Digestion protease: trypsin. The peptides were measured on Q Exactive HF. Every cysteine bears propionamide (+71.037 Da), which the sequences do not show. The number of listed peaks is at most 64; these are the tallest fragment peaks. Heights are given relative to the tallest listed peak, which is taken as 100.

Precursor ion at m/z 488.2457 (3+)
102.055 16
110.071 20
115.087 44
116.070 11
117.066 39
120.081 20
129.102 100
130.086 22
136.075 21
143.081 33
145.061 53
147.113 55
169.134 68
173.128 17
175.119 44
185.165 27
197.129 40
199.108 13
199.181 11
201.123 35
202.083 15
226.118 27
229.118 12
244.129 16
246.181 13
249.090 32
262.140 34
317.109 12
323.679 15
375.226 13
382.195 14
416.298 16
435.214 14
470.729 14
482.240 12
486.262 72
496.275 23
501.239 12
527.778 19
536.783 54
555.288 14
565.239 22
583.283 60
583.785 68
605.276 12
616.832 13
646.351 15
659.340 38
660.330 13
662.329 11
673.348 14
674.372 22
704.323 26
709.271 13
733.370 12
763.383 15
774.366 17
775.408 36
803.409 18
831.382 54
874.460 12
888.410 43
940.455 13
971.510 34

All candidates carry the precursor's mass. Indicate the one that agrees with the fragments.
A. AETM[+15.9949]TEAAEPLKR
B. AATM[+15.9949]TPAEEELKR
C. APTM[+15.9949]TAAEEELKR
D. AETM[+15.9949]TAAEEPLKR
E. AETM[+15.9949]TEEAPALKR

B, i.e. AATM[+15.9949]TPAEEELKR. Per candidate, the matched b and y ions number 2 for A, 8 for B, 4 for C, 2 for D and 2 for E.

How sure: 0.99
Labelled peaks:
m/z 102.055: E immonium
m/z 115.087: a2
m/z 143.081: b2
m/z 175.119: y1
m/z 226.118: b3-H2O
m/z 244.129: b3
m/z 416.298: y3
m/z 482.240: precursor-H2O³⁺
m/z 486.262: y8²⁺
m/z 527.778: y9-H2O²⁺
m/z 536.783: y9²⁺
m/z 874.460: y7
m/z 971.510: y8